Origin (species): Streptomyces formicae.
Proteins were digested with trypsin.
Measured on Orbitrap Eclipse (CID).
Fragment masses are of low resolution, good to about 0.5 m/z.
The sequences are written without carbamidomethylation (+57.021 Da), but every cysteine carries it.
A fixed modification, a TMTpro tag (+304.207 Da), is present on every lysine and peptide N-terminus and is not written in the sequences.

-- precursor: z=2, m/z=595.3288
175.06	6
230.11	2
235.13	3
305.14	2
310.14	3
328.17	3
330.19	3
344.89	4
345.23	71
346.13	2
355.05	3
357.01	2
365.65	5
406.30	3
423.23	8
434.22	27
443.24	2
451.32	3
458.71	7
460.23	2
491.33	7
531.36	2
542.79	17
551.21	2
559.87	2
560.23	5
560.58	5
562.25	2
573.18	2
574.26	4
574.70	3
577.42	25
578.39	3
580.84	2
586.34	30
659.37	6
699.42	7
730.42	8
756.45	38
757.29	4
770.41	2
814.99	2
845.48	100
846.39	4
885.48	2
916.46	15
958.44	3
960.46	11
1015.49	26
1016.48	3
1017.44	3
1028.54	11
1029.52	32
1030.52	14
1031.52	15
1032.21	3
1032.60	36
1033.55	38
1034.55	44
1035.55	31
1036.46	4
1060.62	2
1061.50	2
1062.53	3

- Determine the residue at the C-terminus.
  Arginine (R)

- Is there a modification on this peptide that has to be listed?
  Nope.

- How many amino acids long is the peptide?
  Length: 9 residues.

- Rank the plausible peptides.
  EGPAADAVR (secure)

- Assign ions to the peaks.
  b6 (845.48), y3 (345.23), y8 (756.45), p-18^2 (586.34), b1 (434.22), b8 (1015.49), b7 (916.46), b5 (730.42), y7 (699.42), b2 (491.33), b4 (659.37), y1 (175.06), y8 M+1 (757.29), b6 M+1 (846.39), b8 M+1 (1016.48), y3-17 (328.17), a1 (406.30), y5 (531.36), y4 (460.23), y4-17 (443.24)

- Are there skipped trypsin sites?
  No.

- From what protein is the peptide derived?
  ABC transporter sugar-binding protein (KY5_2552, A0A291Q707), residues 353 to 361.